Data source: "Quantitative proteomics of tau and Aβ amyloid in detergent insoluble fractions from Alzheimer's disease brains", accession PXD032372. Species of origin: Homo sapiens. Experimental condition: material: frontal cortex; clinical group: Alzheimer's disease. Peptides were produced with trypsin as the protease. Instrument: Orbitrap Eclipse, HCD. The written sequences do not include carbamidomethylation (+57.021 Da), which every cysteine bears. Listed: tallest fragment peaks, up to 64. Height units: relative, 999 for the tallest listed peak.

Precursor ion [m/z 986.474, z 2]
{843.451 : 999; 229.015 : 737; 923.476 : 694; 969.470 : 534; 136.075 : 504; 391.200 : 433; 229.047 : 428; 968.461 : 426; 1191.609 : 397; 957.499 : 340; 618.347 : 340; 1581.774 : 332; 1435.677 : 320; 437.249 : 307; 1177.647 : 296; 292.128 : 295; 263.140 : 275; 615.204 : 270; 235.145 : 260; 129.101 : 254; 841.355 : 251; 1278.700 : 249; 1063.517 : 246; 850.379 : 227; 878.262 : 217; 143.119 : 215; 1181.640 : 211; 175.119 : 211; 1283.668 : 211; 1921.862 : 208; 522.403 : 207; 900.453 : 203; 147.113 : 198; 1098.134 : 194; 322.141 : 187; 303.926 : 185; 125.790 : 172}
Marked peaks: 147.113 is y1, 618.347 is y6, 843.451 is y8, 957.499 is y9, 1191.609 is y11, 1581.774 is y14, 263.140 is b2, 391.200 is b3, 129.101 is y1-H2O, 850.379 is b7-H2O, 235.145 is a2, 136.075 is imm(Y)
Likeliest peptide: VYQFDQSFNPQGSVEVK
Confidence: 90%
Not ruled out: nothing close
Molecular formula: C89H130N22O29
Theoretical neutral mass: 1970.9374 Da
Matched intensity: 38%
Backbone bonds with an ion: 7 of 16
Protein's organism: Homo sapiens